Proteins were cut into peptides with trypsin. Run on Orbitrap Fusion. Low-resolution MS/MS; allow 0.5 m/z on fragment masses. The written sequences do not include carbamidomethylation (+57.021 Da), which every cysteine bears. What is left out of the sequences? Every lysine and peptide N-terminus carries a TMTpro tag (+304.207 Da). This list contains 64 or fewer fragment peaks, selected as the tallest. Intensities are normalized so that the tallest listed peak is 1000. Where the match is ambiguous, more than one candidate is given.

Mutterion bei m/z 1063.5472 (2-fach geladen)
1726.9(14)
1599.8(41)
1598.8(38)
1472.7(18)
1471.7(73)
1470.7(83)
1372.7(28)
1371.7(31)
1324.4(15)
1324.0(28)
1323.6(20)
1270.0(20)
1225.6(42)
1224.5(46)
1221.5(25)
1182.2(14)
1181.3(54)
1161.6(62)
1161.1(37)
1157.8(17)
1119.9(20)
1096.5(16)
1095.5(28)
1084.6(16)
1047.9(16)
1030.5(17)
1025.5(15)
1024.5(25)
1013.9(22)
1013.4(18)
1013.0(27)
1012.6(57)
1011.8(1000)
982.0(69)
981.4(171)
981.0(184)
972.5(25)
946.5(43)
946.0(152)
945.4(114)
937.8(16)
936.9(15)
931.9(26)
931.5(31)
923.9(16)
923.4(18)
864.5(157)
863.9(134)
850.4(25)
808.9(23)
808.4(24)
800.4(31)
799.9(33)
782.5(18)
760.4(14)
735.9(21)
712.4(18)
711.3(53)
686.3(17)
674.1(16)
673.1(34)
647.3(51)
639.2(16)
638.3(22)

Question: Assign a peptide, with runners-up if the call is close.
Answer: RADLTYAEFVQQYAF - 0.99

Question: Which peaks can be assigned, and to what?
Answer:
y5-H2O 638.3
b3 647.3
b12^2+ 863.9
b13^2+ 946.0
b14^2+ 981.0
b6 1024.5
b6 isotope 1025.5
b7 1095.5
b7 isotope 1096.5
b8 1224.5
b8 isotope 1225.6
b9 1371.7
b9 isotope 1372.7
b10 1470.7
b10 isotope 1471.7
b11 1598.8
b11 isotope 1599.8

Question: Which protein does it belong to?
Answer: JmjC domain-containing protein 8 (JMJD8, F6VA76), residues 69 to 83.

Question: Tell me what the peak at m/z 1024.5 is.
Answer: The peak at m/z 1024.5 belongs to b6, i.e. the first 6 residues (RADLTY), charge 1+.

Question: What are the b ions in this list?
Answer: b3, b6, b7, b8, b9, b10, b11, b12, b13 and b14.

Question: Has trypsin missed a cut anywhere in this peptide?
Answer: 1 in total, after R1.